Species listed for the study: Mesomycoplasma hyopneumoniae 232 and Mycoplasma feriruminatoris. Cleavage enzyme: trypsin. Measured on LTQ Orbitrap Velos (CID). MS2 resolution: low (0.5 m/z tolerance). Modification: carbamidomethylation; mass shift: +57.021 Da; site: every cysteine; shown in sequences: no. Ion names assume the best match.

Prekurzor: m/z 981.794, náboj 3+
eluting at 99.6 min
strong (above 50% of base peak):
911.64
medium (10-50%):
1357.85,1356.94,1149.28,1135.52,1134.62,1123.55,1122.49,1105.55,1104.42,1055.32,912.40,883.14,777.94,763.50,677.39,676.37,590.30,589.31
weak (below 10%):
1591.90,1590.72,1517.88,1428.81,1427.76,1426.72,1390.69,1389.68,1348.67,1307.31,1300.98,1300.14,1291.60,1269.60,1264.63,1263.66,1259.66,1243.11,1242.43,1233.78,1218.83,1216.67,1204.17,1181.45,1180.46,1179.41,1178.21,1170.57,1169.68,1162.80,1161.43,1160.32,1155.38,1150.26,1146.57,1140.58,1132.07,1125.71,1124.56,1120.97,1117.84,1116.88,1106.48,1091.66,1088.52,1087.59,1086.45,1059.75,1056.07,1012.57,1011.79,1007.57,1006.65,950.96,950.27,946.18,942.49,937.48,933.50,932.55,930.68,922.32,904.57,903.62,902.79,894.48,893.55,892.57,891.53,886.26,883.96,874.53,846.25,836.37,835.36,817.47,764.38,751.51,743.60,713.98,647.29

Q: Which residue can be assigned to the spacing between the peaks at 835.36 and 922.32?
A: For a gap of 86.96, the match is serine (S), with residue mass 87.03.

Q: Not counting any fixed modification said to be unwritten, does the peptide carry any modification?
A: No modification to report.

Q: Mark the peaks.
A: 589.31 (y5) | 590.30 (y5 isotope) | 647.29 (b5) | 676.37 (y6) | 677.39 (y6 isotope) | 763.50 (y7) | 764.38 (y7 isotope) | 777.94 (y13 2+) | 835.36 (b7) | 836.37 (b7 isotope) | 883.14 (y15 2+) | 891.53 (y8) | 892.57 (y8 isotope) | 911.64 (y16 2+) | 922.32 (b8) | 1055.32 (y19 2+) | 1104.42 (b10-H2O) | 1105.55 (b10-H2O isotope) | 1122.49 (b10) | 1123.55 (b10 isotope) | 1134.62 (y10 or b20 2+) | 1149.28 (y21 2+) | 1179.41 (b11) | 1242.43 (y22 2+) | 1263.66 (y11) | 1264.63 (y11 isotope) | 1356.94 (b24 2+ or y24 2+) | 1389.68 (b13) | 1390.69 (b13 isotope) | 1426.72 (y12)

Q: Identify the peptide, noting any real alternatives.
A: MVTEWGMSSLGPIQYEQDQSSPFLGR
Match probability: 0.99

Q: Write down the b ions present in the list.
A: b5, b7, b8, b10, b11 and b13.